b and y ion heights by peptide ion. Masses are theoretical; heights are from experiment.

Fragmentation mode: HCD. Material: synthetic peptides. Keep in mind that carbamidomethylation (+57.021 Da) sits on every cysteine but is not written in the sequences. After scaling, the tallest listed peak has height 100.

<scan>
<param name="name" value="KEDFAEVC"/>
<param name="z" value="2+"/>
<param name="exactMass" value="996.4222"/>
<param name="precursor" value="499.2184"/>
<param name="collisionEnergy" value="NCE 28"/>
<peak_mz>179.05 258.14 278.12 296.14 360.66 373.17 407.16 478.20 520.24 591.28 720.32 819.39</peak_mz>
<relInt>100 2 21 1 1 3 1 1 3 7 24 24</relInt>
<ann>"y1" "b2" "y2" "b5++" "b6++" "b3" "y3" "y4" "b4" "b5" "b6" "b7"</ann>
</scan>

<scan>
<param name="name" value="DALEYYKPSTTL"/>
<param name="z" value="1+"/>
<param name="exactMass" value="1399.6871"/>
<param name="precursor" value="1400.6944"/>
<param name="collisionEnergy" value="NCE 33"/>
<peak_mz>187.07 233.15 300.16 334.20 429.20 518.28 592.26 646.38 755.32 809.44 883.42 972.50 980.47 1067.50 1101.55 1269.60</peak_mz>
<relInt>12 1 44 2 100 27 51 37 12 8 3 3 7 2 1 2</relInt>
<ann>"b2" "y2" "b3" "y3" "b4" "y5" "b5" "y6" "b6" "y7" "b7" "y8" "b8" "b9" "y9" "b11"</ann>
</scan>

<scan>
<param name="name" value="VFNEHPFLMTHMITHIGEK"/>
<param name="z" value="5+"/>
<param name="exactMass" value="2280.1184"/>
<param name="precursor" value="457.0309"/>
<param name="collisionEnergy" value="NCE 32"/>
<peak_mz>147.11 167.09 223.63 247.14 276.16 292.16 333.18 342.69 355.86 389.54 433.22 446.26 464.75 533.28 552.29 583.32 583.80 597.97 649.32 650.32 679.00 684.37 705.87 779.40 797.45 827.93 928.49 1065.55 1166.60</peak_mz>
<relInt>66 5 4 12 13 4 100 3 11 4 4 62 15 52 27 30 33 12 22 10 14 62 37 39 65 57 49 15 10</relInt>
<ann>"y1" "y3++" "y4++" "b2" "y2" "y5++" "y3" "y6++" "y9+++" "y10+++" "y11+++" "y4" "y8++" "y9++" "y14+++" "y5" "y10++" "y15+++" "y11++" "b16+++" "y17+++" "y6" "y12++" "y13++" "y7" "y14++" "y8" "y9" "y10"</ann>
</scan>

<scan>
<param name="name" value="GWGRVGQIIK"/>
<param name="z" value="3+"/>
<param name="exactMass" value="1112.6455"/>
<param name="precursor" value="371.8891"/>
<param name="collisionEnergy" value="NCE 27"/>
<peak_mz>147.11 229.12 244.11 260.20 278.65 279.68 301.13 307.16 371.19 373.28 407.27 435.78 457.23 501.34 528.82 556.30 558.36 657.43 854.46 870.55</peak_mz>
<relInt>14 1 12 7 1 1 1 1 1 1 1 100 1 1 3 1 3 1 1 1</relInt>
<ann>"y1" "b4++" "b2" "y2" "b5++" "y5++" "b3" "b6++" "b7++" "y3" "y7++" "y8++" "b4" "y4" "y9++" "b5" "y5" "y6" "b8" "y8"</ann>
</scan>

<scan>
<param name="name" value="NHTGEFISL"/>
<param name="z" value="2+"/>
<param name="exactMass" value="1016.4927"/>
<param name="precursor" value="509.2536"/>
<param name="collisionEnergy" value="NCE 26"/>
<peak_mz>110.07 132.10 219.13 252.11 270.11 332.22 343.65 353.16 400.19 410.18 443.71 479.29 539.22 686.29 799.37 886.41</peak_mz>
<relInt>1 26 100 9 1 2 2 4 4 1 13 1 13 74 68 14</relInt>
<ann>"H immonium" "y1" "y2" "b2" "b5++" "y3" "b6++" "b3" "b7++" "b4" "b8++" "y4" "b5" "b6" "b7" "b8"</ann>
</scan>